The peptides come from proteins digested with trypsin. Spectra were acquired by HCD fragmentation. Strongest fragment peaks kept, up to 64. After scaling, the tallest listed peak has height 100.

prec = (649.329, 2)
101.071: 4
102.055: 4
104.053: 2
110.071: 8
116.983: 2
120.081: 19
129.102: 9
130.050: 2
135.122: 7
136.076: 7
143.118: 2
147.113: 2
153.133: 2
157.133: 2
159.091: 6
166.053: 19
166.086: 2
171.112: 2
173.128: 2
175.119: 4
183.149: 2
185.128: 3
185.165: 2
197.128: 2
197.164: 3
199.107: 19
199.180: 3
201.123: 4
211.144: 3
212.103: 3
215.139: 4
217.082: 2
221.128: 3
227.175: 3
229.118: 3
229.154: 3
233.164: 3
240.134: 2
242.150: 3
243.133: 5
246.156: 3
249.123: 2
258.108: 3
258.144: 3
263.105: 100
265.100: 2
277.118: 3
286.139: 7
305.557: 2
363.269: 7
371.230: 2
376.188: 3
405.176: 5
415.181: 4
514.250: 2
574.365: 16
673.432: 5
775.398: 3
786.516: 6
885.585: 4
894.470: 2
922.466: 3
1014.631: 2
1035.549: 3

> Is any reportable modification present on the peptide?
Yes, oxidation on M10.

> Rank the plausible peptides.
1. KIEFEQFLPM[Oxidation] (strong)
2. KIEFEQFLP[Oxidation]M (very weak)

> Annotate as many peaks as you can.
101.071 = imm(Q), 102.055 = imm(E), 104.053 = imm(M), 120.081 = imm(F), 166.053 = y1, 183.149 = int LP-CO, 199.107 = y2-CH4SO, 211.144 = int LP, 215.139 = int IE-CO, 243.133 = int IE, 249.123 = int EF-CO, 258.108 = int EQ, 263.105 = y2, 277.118 = int EF, 371.230 = b3, 376.188 = y3, 405.176 = int FEQ, 775.398 = b6, 894.470 = a7, 922.466 = b7, 1035.549 = b8

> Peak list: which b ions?
b3, b6, b7 and b8.

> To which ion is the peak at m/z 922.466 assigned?
The peak at m/z 922.466 comes from b7, that is, the first 7 residues (KIEFEQF), charge 1+.

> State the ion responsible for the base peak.
The signal at m/z 263.105 is annotated y2: the last 2 residues (PM), charge 1+.